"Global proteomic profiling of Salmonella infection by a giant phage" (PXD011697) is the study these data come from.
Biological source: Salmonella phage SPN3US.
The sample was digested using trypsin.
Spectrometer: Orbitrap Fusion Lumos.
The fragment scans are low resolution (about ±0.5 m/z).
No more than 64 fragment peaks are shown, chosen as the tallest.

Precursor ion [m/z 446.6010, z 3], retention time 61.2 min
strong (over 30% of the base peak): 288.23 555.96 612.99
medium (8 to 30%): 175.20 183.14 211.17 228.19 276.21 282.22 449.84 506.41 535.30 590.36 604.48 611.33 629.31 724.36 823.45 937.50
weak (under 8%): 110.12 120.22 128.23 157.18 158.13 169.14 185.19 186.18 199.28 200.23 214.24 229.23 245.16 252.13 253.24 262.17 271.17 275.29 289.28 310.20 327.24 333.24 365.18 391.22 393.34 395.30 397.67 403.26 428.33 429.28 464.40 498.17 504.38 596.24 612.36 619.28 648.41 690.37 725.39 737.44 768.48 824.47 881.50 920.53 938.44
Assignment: LNVLLRPEDLR
ID confidence: very strong, 99%
PTMs: none | Chemical formula: C59H104N18O17 | Calculated mass: 1336.7827 Da | Precursor mass error: -1.1 ppm | Share of listed intensity explained: 57% | Cleavages seen: 9 of 10 | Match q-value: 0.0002 | Neutral mass: 1336.781 Da
Matched peaks: 157.18 y1-H2O | 158.13 y1-NH3 | 175.20 y1 | 200.23 a2 | 211.17 b2-NH3 | 228.19 b2 | 288.23 y2 | 310.20 b3-NH3 | 327.24 b3 | 393.34 y6++ | 403.26 y3 | 449.84 y7++ | 506.41 y8++ | 535.30 b5-H2O | 555.96 y9++ | 611.33 y5-H2O | 612.36 y5-H2O isotope | 612.99 y10++ | 629.31 y5